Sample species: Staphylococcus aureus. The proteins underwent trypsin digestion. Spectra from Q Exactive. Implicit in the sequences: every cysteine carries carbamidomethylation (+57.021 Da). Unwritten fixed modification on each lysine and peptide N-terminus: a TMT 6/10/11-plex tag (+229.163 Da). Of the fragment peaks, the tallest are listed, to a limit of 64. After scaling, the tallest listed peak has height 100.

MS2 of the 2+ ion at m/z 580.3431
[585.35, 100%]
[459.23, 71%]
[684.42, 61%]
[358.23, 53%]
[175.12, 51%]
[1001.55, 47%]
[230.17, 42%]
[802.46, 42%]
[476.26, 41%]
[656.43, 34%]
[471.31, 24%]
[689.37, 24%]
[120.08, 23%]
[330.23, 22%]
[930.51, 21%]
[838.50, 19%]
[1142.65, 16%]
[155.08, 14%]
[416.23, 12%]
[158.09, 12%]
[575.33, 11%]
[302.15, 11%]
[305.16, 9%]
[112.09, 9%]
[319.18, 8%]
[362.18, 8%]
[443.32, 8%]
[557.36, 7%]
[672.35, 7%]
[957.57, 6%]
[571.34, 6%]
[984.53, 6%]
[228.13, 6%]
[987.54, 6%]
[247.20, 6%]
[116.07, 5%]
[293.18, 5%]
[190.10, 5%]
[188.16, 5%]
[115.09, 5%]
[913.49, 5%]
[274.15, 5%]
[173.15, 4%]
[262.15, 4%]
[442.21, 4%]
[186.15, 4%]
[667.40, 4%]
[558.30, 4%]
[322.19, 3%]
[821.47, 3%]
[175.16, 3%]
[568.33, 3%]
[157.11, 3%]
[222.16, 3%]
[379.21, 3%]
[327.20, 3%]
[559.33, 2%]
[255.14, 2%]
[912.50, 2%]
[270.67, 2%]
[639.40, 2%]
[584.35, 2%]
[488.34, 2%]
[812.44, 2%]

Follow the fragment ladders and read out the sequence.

Charge 2+ and m/z 580.3431 put the neutral mass of the precursor at 1158.672 Da.

y series | from C-terminus | start H2O + H+ (19.018):
y1 175.12: +156.10 = R
y2 322.19: +147.07 = F
y3 379.21: +57.02 = G
y4 476.26: +97.05 = P
y5 575.33: +99.07 = V
y6 689.37: +114.04 = N
y7 802.46: +113.09 = L/I
From the last y ion up to MH+: 357.22 = Q with the terminal +229.16

Here is the b series, read from the N-terminus and starting from a proton (1.007):
b1 358.23: +357.22 = Q with the terminal +229.16
b2 471.31: +113.08 = L/I
b3 585.35: +114.04 = N
b4 684.42: +99.07 = V
b6 838.50: +154.08 = perhaps G + P (order unknown)
The gap from the last b ion to the whole peptide (MH+, less water) is 303.17, which corresponds to perhaps F + R (order unknown)

The peptide QINVPGFR is the match, with a theoretical mass of 1158.671 Da. The masses do not tell L from I, so that choice is not read from the ladders.

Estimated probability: 99%
Peak assignments: b3 (585.35), y4-NH3 (459.23), b4 (684.42), b1 (358.23), y1 (175.12), tag ion (230.17), y7 (802.46), y4 (476.26), a4 (656.43), b2 (471.31), y6 (689.37), imm(F) (120.08), a1 (330.23), b6 (838.50), internal PG (155.08), y1-NH3 (158.09), y5 (575.33), internal PGF (302.15), y2-NH3 (305.16), imm(R-NH3) (112.09), y3-NH3 (362.18), a2 (443.32), a3 (557.36), y6-NH3 (672.35), parent-H2O^2 (571.34), internal IN (228.13), b4-NH3 (667.40), y5-NH3 (558.30), y2 (322.19), b6-NH3 (821.47), b3-NH3 (568.33), y1-H2O (157.11), y3 (379.21), internal INV (327.20)